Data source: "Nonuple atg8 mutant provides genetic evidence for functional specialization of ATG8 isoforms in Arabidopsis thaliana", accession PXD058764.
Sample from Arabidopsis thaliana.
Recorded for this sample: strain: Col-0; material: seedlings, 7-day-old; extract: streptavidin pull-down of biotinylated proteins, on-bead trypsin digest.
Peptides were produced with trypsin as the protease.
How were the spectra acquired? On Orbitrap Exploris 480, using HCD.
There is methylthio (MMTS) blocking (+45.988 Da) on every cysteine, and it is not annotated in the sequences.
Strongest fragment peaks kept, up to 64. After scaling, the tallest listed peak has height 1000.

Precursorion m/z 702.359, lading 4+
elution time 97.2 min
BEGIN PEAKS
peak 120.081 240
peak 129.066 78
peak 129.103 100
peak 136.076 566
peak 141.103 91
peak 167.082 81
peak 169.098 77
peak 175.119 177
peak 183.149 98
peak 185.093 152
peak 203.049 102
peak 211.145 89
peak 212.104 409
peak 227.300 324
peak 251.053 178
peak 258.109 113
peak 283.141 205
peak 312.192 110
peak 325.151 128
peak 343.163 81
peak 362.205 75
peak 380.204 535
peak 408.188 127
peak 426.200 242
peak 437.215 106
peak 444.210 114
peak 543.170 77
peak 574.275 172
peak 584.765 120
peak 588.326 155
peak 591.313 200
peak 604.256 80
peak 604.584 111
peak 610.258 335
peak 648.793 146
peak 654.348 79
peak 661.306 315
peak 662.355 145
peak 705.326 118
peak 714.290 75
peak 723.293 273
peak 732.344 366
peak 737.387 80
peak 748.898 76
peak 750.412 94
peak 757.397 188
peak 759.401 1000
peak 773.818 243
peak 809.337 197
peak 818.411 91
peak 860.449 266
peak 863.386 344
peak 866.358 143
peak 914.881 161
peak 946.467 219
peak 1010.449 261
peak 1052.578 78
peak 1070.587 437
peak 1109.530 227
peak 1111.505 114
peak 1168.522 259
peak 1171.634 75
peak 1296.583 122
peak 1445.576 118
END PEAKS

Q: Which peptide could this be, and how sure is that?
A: AGEYVNAIGAYLAPSGTTPLTPATQSQK
Probability correct: 99%

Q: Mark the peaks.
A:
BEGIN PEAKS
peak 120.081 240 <n/a>
peak 129.066 78 <b_2>
peak 129.103 100 <y_1-H2O>
peak 136.076 566 <imm Y>
peak 141.103 91 <n/a>
peak 167.082 81 <n/a>
peak 169.098 77 <n/a>
peak 175.119 177 <n/a>
peak 183.149 98 <n/a>
peak 185.093 152 <n/a>
peak 203.049 102 <n/a>
peak 211.145 89 <n/a>
peak 212.104 409 <n/a>
peak 227.300 324 <n/a>
peak 251.053 178 <n/a>
peak 258.109 113 <b_3>
peak 283.141 205 <n/a>
peak 312.192 110 <int TPL>
peak 325.151 128 <n/a>
peak 343.163 81 <int PSGT>
peak 362.205 75 <y_3>
peak 380.204 535 <y_7++>
peak 408.188 127 <n/a>
peak 426.200 242 <n/a>
peak 437.215 106 <n/a>
peak 444.210 114 <int PSGTT>
peak 543.170 77 <n/a>
peak 574.275 172 <n/a>
peak 584.765 120 <n/a>
peak 588.326 155 <n/a>
peak 591.313 200 <y_5>
peak 604.256 80 <n/a>
peak 604.584 111 <n/a>
peak 610.258 335 <n/a>
peak 648.793 146 <n/a>
peak 654.348 79 <n/a>
peak 661.306 315 <n/a>
peak 662.355 145 <y_6>
peak 705.326 118 <b_7>
peak 714.290 75 <n/a>
peak 723.293 273 <n/a>
peak 732.344 366 <n/a>
peak 737.387 80 <n/a>
peak 748.898 76 <n/a>
peak 750.412 94 <n/a>
peak 757.397 188 <y_15++>
peak 759.401 1000 <y_7>
peak 773.818 243 <n/a>
peak 809.337 197 <n/a>
peak 818.411 91 <b_8>
peak 860.449 266 <y_8>
peak 863.386 344 <n/a>
peak 866.358 143 <n/a>
peak 914.881 161 <n/a>
peak 946.467 219 <b_10>
peak 1010.449 261 <n/a>
peak 1052.578 78 <y_10-H2O>
peak 1070.587 437 <y_10>
peak 1109.530 227 <b_11>
peak 1111.505 114 <n/a>
peak 1168.522 259 <n/a>
peak 1171.634 75 <y_11>
peak 1296.583 122 <n/a>
peak 1445.576 118 <n/a>
END PEAKS

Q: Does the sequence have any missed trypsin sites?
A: It has none.